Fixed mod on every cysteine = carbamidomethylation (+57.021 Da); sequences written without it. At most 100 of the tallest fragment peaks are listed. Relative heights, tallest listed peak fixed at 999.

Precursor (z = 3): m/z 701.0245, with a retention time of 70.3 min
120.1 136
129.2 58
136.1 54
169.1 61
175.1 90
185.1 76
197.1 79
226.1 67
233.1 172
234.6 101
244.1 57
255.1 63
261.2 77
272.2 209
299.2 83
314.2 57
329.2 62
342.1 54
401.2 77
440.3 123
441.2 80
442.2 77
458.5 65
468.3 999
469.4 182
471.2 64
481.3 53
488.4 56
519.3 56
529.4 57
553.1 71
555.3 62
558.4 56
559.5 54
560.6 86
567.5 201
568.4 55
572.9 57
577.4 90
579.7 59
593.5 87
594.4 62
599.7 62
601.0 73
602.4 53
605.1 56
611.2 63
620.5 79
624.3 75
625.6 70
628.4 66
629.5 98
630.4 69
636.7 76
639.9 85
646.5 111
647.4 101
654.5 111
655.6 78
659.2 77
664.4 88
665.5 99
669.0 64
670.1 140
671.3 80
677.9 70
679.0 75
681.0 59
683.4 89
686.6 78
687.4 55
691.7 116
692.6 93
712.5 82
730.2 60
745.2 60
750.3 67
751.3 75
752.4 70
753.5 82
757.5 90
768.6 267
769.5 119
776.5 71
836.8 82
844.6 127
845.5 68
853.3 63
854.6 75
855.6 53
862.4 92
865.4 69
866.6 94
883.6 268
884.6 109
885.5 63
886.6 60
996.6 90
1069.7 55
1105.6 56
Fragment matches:
175.1	y1 +R
272.2	y2 +P
468.3	y4 +PV
567.5	y5 +V
654.5	y6 +S
768.6	y7 +N
883.6	y8 +D
996.6	y9 +L
620.5	y11++ +DQ
261.2	b2 +FL
577.4	b5 +SQT
664.4	b6 +S
1105.6	b10
844.6	b8-H2O
120.1	imm F
469.4	y4 isotope
568.4	y5 isotope
769.5	y7 isotope
884.6	y8 isotope
Ranked matches: {"FLSQTSPTDQLDNSVPVPR": "very high"}
Intensity explained: 36%
Bonds covered: 12 of 18
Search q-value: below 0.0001
From protein: Transmembrane protein (TGME49_240780, A0A125YI26)
Position in protein: 94-112
Order not fixed by the main ion series: F1-L2, S3-T5, P7-T8, D9-Q10, P16-V17

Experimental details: Organism of origin: Toxoplasma gondii. Digestion enzyme: trypsin. MS/MS acquired on Orbitrap Eclipse. Fragment m/z values are accurate only to about 0.5.